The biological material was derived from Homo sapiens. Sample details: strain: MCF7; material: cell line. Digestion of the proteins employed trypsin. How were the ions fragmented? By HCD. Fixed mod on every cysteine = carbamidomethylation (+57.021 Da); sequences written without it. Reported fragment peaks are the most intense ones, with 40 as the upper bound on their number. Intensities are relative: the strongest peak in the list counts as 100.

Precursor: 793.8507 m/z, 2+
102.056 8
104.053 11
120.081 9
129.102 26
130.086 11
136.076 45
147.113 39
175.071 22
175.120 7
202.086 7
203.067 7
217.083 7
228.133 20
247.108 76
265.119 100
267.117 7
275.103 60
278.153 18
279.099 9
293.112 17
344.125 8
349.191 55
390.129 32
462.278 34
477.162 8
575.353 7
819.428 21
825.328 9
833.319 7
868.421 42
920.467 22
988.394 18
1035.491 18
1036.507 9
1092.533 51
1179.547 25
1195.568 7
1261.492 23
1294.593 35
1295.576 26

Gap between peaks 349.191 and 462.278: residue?
Subtraction gives 113.087, which matches the residue mass of leucine or isoleucine (L/I) (113.084).

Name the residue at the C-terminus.
It is lysine (K).

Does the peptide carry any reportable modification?
No, none to report.

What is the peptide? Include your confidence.
EYDSGDTDEIIAMK
Match confidence: high
Not ruled out: none

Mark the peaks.
mz,ion
147.113,y1
278.153,y2
349.191,y3
462.278,y4
575.353,y5
819.428,y7
920.467,y8
1035.491,y9
1092.533,y10
1179.547,y11
1294.593,y12
293.112,b2
129.102,y1-H2O
130.086,y1-NH3
275.103,b2-H2O
390.129,b3-H2O
477.162,b4-H2O
102.056,a1
265.119,a2
175.071,DS-CO internal
203.067,DS internal
217.083,DT internal
279.099,YD internal
104.053,M immonium
136.076,Y immonium

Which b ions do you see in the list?
b2.

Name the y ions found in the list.
y1, y2, y3, y4, y5, y7, y8, y9, y10, y11 and y12.

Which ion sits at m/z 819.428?
Ion y7 is the peak at m/z 819.428: the last 7 residues (DEIIAMK), charge 1+.

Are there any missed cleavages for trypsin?
There are none.